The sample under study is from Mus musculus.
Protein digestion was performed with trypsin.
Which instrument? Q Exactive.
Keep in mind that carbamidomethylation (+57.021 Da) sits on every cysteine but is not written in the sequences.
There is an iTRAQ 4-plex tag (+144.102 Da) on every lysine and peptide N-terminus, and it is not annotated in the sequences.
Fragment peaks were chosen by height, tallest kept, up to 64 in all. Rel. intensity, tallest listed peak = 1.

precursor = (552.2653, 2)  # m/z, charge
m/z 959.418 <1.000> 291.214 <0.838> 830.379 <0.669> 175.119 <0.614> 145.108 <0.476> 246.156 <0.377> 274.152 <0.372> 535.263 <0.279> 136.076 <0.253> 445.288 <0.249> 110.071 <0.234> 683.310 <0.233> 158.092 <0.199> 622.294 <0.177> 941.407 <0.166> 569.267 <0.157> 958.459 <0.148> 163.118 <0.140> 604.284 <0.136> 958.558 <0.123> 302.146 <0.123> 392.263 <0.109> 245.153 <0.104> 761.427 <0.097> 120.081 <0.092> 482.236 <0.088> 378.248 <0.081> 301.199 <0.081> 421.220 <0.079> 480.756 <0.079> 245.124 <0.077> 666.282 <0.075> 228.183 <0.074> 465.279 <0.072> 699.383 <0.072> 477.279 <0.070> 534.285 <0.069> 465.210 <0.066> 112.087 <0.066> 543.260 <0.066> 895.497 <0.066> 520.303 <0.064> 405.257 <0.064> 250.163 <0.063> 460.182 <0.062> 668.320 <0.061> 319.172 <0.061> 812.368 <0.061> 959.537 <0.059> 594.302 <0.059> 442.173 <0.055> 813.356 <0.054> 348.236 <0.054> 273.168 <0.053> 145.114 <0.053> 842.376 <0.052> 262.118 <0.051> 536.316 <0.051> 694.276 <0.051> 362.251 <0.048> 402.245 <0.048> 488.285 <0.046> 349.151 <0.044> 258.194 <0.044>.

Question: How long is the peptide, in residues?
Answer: 8 residues.

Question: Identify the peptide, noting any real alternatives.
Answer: EFNSYGSR
How sure: almost certain, 99%

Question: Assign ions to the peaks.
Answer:
112.087	imm. R-NH3
120.081	imm. F
136.076	imm. Y
145.108	intact tag
158.092	y_1-NH3
175.119	y_1
245.124	y_2-NH3
246.156	a_1
262.118	int(FN)
274.152	b_1
302.146	y_3-NH3
319.172	y_3
349.151	int(FNS)
421.220	b_2
465.210	y_4-NH3
482.236	y_4
535.263	b_3
543.260	precursor-H2O²⁺
569.267	y_5
594.302	a_4
604.284	b_4-H2O
622.294	b_4
666.282	y_6-NH3
683.310	y_6
812.368	y_7-H2O
813.356	y_7-NH3
830.379	y_7
842.376	b_6